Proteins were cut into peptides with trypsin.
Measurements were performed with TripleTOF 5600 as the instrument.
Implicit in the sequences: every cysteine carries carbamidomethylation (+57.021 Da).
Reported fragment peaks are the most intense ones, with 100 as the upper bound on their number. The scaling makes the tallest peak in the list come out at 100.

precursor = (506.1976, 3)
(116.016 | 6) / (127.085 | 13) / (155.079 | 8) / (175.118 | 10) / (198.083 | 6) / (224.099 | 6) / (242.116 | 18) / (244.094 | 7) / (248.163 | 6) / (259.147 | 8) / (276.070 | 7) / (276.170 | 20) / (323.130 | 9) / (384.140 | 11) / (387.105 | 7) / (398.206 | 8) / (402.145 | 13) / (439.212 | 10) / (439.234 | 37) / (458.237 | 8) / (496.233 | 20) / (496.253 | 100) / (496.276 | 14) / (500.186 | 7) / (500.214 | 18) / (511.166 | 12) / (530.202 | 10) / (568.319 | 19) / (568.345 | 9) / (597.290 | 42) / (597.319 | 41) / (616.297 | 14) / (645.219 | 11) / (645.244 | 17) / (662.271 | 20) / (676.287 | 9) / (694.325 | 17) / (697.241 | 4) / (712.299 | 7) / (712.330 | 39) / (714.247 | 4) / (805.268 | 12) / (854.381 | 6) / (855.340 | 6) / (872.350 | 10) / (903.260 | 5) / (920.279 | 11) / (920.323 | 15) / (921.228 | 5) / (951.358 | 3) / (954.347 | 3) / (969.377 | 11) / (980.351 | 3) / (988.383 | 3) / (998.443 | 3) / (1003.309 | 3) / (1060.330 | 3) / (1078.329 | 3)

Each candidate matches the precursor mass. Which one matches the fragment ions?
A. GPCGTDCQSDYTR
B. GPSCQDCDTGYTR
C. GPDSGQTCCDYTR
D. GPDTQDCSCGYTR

B fits best.

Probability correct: 0.99
Identified fragments:
127.085,a2
155.079,b2
175.118,y1
224.099,b3-H2O
242.116,b3
244.094,internal QD
276.170,y2
384.140,b4-H2O
402.145,b4
439.234,y3
496.253,y4
500.186,precursor-H2O+++
530.202,b5
597.290,y5
645.219,b6
694.325,y6-H2O
712.330,y6
805.268,b7
855.340,y7-NH3
872.350,y7
903.260,b8-NH3
920.279,b8
969.377,y8-H2O
1003.309,b9-H2O
1060.330,b10-H2O